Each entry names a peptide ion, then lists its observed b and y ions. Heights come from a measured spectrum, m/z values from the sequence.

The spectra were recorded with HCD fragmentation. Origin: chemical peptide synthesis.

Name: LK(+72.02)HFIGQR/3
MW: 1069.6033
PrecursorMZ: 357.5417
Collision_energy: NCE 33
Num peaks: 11
175.1190 100 y1
299.6710 7 b4(2+)
303.1775 3 y2
314.2074 3 b2
360.1990 48 y3
379.2088 11 y6(2+)
451.2664 21 b3
473.2831 21 y4
598.3348 30 b4
620.3515 29 y5
757.4104 7 y6

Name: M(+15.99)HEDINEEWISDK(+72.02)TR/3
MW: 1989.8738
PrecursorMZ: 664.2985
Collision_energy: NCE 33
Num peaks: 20
175.1190 12 y1
276.1666 5 y2
285.1016 7 b2
339.6745 1 y5(2+)
396.2165 1 y6(2+)
414.1442 6 b3
443.1740 3 b7(2+)
476.2827 17 y3
529.1711 11 b4
591.3097 18 y4
600.7349 3 b9(2+)
642.2552 13 b5
678.3417 100 y5
756.2981 14 b6
791.4258 50 y6
885.3407 16 b7
977.5051 26 y7
1014.3833 38 b8
1106.5476 4 y8
1200.4626 7 b9

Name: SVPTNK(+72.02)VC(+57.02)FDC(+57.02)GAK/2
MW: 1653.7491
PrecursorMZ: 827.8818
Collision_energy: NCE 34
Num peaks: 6
147.1128 76 y1
187.1077 27 b2
218.1499 47 y2
275.1714 61 y3
798.4356 18 b7
1270.5554 100 y10